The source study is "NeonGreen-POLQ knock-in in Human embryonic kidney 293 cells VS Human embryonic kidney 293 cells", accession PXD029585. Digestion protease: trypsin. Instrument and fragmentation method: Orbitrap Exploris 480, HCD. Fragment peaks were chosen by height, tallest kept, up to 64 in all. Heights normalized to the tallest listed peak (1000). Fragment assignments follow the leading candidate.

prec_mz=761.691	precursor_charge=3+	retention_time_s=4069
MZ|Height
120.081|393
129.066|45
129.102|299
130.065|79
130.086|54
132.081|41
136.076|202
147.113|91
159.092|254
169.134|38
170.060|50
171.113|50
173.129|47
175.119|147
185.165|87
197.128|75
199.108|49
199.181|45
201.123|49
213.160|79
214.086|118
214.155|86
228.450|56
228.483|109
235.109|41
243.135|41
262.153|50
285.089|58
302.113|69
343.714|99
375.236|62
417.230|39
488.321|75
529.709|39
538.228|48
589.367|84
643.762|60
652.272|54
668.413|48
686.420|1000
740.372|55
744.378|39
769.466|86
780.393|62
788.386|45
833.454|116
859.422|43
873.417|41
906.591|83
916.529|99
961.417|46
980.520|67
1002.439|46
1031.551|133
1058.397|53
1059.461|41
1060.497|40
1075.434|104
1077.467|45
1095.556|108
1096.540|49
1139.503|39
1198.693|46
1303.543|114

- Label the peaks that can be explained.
  175.119 (y1 +R); 262.153 (y2 +S); 375.236 (y3 +L); 488.321 (y4 +I); 589.367 (y5 +T); 686.420 (y6 +P); 343.714 (y6++); 833.454 (y7 +M[Oxidation]); 417.230 (y7++); 980.520 (y8 +F); 1095.556 (y9 +D); 302.113 (b2 +WD); 1075.434 (b9); 538.228 (b9++); 1303.543 (b11 +ID); 652.272 (b11++); 668.413 (y6-H2O); 916.529 (y8-CH4SO); 1031.551 (y9-CH4SO); 1058.397 (b9-NH3); 529.709 (b9-NH3++); 643.762 (b11-NH3++); 1002.439 (b17-H2O++); 171.113 (internal PT-CO); 173.129 (internal LS-CO); 199.108 (internal PT); 201.123 (internal LS); 120.081 (imm F); 159.092 (imm W)

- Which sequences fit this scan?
  WDETKGEDNIDFM[Oxidation]PTILSR, very high

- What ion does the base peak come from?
  The peak at m/z 686.420 is y6: the last 6 residues (PTILSR), charge 1+.

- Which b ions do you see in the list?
  b2, b9 and b11.

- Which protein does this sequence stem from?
  DNA replication licensing factor MCM5 (MCM5, P33992), residues 495 to 513.